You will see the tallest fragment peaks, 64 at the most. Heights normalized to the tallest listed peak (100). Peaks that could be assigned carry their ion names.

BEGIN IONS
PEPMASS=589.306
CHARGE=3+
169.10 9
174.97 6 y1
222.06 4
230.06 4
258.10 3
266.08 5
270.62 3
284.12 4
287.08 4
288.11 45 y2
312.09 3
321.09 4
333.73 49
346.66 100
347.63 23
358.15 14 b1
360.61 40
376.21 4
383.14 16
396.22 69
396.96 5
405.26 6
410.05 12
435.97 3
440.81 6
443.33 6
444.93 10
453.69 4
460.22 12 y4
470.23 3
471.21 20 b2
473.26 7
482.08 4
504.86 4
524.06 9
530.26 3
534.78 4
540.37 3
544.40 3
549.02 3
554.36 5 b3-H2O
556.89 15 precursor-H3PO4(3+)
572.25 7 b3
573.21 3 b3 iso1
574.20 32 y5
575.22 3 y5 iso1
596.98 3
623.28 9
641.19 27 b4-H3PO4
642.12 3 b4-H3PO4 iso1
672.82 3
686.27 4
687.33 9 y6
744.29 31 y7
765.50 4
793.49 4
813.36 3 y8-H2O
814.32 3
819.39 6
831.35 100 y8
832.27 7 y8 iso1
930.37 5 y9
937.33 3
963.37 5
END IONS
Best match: (+229.16)-QITS(+79.97)PVSGINGDIR (prob. 0.95)
Elemental formula: C69[13C]4H126N20[15N]O27P
Matched intensity: 42%
Bond coverage: 11 of 13
Protein: Hepatocyte nuclear factor 4-alpha (HNF4A, P41235)
Position in protein: 164-177
Protein's organism: Homo sapiens
Observed mass: 1764.896 Da
Stretches of unproven order: S4-P5, G11-D12

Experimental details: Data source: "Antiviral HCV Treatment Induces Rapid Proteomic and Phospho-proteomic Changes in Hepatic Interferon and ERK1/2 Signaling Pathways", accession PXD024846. The sample was taken from Homo sapiens. Sample conditions: material: liver biopsy; clinical group: chronic hepatitis C virus infection; treatment: before and after direct-acting antiviral therapy mixed in TMT plex. The data come from Orbitrap Fusion. MS2 resolution: low (0.5 m/z tolerance).